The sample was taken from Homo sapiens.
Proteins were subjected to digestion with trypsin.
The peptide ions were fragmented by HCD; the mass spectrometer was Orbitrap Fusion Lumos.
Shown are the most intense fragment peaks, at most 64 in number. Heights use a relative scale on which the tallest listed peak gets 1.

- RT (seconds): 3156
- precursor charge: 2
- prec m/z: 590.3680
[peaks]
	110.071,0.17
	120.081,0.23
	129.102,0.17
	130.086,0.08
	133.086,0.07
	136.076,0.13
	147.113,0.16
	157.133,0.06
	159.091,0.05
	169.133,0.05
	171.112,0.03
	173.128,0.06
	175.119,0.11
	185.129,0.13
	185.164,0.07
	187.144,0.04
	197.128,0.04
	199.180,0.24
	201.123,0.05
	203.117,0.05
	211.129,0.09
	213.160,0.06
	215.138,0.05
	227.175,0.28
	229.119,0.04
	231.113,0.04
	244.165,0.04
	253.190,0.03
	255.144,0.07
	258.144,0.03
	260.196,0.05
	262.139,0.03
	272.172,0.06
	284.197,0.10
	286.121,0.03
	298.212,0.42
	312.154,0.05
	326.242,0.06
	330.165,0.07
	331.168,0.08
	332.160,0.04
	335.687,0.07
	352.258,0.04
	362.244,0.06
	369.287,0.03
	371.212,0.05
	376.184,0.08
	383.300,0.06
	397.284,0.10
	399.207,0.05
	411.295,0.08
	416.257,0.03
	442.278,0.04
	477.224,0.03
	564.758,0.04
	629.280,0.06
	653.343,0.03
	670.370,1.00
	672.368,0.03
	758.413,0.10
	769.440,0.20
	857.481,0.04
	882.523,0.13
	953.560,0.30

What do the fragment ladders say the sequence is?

The precursor at m/z 590.3680, charge 2+, has a neutral mass of 1178.721 Da.

Reading from the C-terminal end, the y series starts at water plus a proton (19.018):
y1 175.119: +156.101 = R
y2 272.172: +97.053 = P
y4 442.278: +170.106 = maybe A + V, or G + L/I; order not shown
y6 670.370: +228.092 = maybe D + L/I, or E + V, or M + P, or N + N; order not shown
y7 769.440: +99.070 = V
y8 882.523: +113.083 = L/I
y9 953.560: +71.037 = A
From the last y ion to the whole peptide (MH+): 226.17 = possibly L/I + L/I

b series | from N-terminus | start H+ (1.007):
b2 227.175: +226.168 = possibly L/I + L/I
b3 298.212: +71.037 = A
b4 411.295: +113.083 = L/I

Result: <226.168>ALV<228.092><170.106>PR, incomplete where a mass is shown. Leu and Ile weigh the same, so both are written L.

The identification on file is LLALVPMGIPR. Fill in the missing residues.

LL accounts for the 226.168 gap (calc. 226.168).
PM accounts for the 228.092 gap (calc. 228.093).
GI accounts for the 170.106 gap (calc. 170.106).
The whole peptide comes to 1178.721 Da, against 1178.721 measured.

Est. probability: 99%
Ions assigned: 157.13: internal LA-CO, 169.13: internal VP-CO, 171.11: internal GI, 175.12: y1, 185.13: internal LA, 185.16: internal LV-CO, 197.13: internal VP, 199.18: a2, 213.16: internal LV, 227.18: b2, 255.14: y2-NH3, 272.17: y2, 284.20: internal ALV, 286.12: internal PMG, 298.21: b3, 335.69: y6²⁺, 383.30: a4, 397.28: internal LALV, 399.21: internal PMGI, 411.30: b4, 442.28: y4, 653.34: y6-NH3, 670.37: y6, 769.44: y7, 882.52: y8, 953.56: y9